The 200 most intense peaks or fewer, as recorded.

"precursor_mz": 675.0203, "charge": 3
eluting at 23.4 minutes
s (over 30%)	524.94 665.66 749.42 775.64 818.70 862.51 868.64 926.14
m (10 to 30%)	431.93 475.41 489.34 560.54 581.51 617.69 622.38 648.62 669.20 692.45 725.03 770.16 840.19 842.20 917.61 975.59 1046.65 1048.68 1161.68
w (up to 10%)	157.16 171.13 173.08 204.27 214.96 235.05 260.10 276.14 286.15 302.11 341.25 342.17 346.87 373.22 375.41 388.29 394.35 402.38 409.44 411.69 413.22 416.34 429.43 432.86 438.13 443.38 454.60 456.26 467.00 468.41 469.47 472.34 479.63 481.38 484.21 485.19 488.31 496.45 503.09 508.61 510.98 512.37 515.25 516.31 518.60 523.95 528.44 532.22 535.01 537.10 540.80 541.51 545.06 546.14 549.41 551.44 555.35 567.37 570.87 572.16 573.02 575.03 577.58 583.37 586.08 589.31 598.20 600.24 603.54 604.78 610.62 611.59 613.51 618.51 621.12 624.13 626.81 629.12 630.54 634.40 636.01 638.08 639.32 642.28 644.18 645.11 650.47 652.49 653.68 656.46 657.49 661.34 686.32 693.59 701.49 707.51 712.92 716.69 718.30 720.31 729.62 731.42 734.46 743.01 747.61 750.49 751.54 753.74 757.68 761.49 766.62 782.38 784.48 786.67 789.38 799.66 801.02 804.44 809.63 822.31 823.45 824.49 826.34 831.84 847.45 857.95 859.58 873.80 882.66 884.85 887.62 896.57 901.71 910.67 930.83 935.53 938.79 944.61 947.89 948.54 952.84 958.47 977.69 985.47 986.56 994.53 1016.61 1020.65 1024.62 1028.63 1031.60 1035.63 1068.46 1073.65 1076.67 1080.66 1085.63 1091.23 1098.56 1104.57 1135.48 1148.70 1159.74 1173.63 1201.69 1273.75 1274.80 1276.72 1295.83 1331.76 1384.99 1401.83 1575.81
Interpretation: SD(+57.02)KPHQNLAIIGHVDHGK
Estimated confidence: 60%
Not ruled out: (+57.02)-SDKPHQNLAIIGHVDHGK [10%]
Assigned peaks under the best match:
ion	m/z
y2	204.27
y3	341.25
y4	456.26
y5	555.35
y6	692.45
y7	749.42
y8	862.51
y8^2+	431.93
y9	975.59
y10	1046.65
y11	1159.74
y12	1273.75
y13	1401.83
y14^2+	770.16
y15^2+	818.70
y15^3+	546.14
b2	260.10
b3	388.29
b5	622.38
b8^2+	489.34
b9	1048.68
b9^2+	524.94
b10	1161.68
b10^2+	581.51
b12	1331.76
b15^2+	842.20
y15-18^2+	809.63
b12-18^2+	657.49
b14-18^2+	775.64
y13^3+ or b4-17	468.41
prec-18^3+	669.20
y6 13C	693.59

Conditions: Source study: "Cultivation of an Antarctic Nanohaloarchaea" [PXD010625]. Sample details: run type: fraction series; organism: Candidatus Nanohaloarchaeum antarcticus with Halorubrum lacusprofundi (enrichment co-culture); material: cells (whole cell protein extract); extract: SDS-PAGE gel slice, in-gel trypsin digest; fraction: gel slice 52-95 kDa. The enzyme used for digestion was trypsin. The experiment used Orbitrap Fusion Lumos as its mass spectrometer. The fragment scans are low resolution (about ±0.5 m/z).